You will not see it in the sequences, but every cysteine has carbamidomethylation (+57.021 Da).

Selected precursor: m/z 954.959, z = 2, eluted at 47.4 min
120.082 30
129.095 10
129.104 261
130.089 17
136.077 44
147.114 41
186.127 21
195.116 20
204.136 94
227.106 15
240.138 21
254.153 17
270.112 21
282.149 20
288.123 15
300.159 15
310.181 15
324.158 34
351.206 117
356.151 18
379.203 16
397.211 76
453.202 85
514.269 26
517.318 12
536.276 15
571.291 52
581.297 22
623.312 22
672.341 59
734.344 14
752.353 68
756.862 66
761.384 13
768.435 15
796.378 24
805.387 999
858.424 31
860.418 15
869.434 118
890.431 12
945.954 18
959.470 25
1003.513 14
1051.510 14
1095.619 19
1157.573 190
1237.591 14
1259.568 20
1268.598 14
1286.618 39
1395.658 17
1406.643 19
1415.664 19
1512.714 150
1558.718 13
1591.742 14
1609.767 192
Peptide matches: {"(ac)-EKPPEEPTTWTGYFGK": "99%"}
Modifications: acetylation on the N-terminus
Intensity explained: 91%
Source protein: WD repeat domain phosphoinositide-interacting protein 2 (WIPI2, Q9Y4P8)
Protein positions: 282-297
Measured neutral mass: 1907.903 Da
Residues the ladder does not order: P7-T8
Explained peaks:
m/z 120.082: imm F
m/z 129.104: y1-H2O
m/z 130.089: y1-NH3
m/z 136.077: imm Y
m/z 147.114: y1
m/z 186.127: y2-H2O
m/z 195.116: int. PP
m/z 204.136: y2
m/z 227.106: int. PE
m/z 282.149: b2-H2O
m/z 300.159: b2
m/z 324.158: int. PPE
m/z 351.206: y3
m/z 356.151: int. PEE
m/z 379.203: b3-H2O
m/z 397.211: b3
m/z 453.202: int. PPEE
m/z 514.269: y4
m/z 571.291: y5
m/z 623.312: b5
m/z 672.341: y6
m/z 734.344: b6-H2O
m/z 752.353: b6
m/z 756.862: y13++
m/z 796.378: y14-H2O++
m/z 805.387: y14++
m/z 858.424: y7
m/z 869.434: y15++
m/z 945.954: precursor-H2O++
m/z 959.470: y8
m/z 1051.510: b9
m/z 1157.573: y10
m/z 1237.591: b10
m/z 1268.598: y11-H2O
m/z 1286.618: y11
m/z 1395.658: b12
m/z 1415.664: y12
m/z 1512.714: y13
m/z 1558.718: b13
m/z 1609.767: y14

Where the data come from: Species of origin: Homo sapiens. Proteolysis was carried out with trypsin. Fragmentation mode: HCD.